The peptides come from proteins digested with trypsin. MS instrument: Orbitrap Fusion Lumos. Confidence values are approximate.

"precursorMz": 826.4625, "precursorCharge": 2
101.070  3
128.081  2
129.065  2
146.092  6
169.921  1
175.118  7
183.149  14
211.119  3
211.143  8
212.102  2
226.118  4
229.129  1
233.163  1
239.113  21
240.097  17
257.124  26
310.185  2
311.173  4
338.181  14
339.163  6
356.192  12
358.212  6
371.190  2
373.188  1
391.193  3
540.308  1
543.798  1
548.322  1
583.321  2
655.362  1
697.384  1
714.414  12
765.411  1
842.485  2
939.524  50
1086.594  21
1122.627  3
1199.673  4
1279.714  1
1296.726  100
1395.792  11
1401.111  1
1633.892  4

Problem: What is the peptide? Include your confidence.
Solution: QQVPIFPQPLITDR - near certain, 99%

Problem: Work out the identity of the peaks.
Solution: 101.07 a(1), 175.12 y(1), 183.15 internal-PI-CO, 211.14 internal-PI, 226.12 internal-PQ, 229.13 a(2), 239.11 b(2)-H2O, 240.10 b(2)-NH3, 257.12 b(2), 338.18 b(3)-H2O, 339.16 b(3)-NH3, 356.19 b(3), 358.21 internal-PIF, 373.19 internal-FPQ, 391.19 y(3), 543.80 y(9)++, 548.32 b(5)-H2O, 583.32 internal-PIFPQ, 697.38 y(6)-NH3, 714.41 y(6), 939.52 y(8), 1086.59 y(9), 1199.67 y(10), 1279.71 y(11)-NH3, 1296.73 y(11), 1395.79 y(12)

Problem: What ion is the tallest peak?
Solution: The m/z 1296.726 peak is y(11), meaning the last 11 residues (PIFPQPLITDR), charge 1+.